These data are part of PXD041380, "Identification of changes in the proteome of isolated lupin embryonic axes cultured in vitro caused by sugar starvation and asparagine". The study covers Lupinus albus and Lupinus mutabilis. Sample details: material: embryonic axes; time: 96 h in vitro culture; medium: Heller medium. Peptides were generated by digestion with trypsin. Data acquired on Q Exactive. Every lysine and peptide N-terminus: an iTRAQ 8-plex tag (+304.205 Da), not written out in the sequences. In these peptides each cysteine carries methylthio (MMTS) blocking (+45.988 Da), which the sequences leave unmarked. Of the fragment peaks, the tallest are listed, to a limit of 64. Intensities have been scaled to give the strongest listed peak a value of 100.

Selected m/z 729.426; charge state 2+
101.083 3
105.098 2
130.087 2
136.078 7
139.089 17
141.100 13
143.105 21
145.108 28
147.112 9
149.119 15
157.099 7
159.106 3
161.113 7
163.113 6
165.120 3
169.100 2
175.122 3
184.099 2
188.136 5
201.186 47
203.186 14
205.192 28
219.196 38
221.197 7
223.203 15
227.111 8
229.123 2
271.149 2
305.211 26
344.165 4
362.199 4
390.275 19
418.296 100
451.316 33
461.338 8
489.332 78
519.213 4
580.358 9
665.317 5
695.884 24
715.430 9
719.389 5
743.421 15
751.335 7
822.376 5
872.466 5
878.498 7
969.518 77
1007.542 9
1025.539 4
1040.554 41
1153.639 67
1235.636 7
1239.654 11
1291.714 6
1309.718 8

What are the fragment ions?
451.316: y1, 580.358: y2, 743.421: y3, 872.466: y4, 969.518: y5, 1040.554: y6, 418.296: b1, 489.332: b2, 715.430: b4, 878.498: b5, 1007.542: b6, 461.338: a2, 136.078: immonium Y, 305.211: intact tag

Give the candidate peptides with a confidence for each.
1. LAPEYEK 99%

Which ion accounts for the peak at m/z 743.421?
You are looking at y3 at m/z 743.421, which corresponds to the last 3 residues (YEK), charge 1+.

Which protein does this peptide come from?
Protein disulfide-isomerase (Lalb_Chr08g0241351, A0A6A5M8V8, Lupinus albus), residues 66 to 72; number of other genes with the same peptide: 8.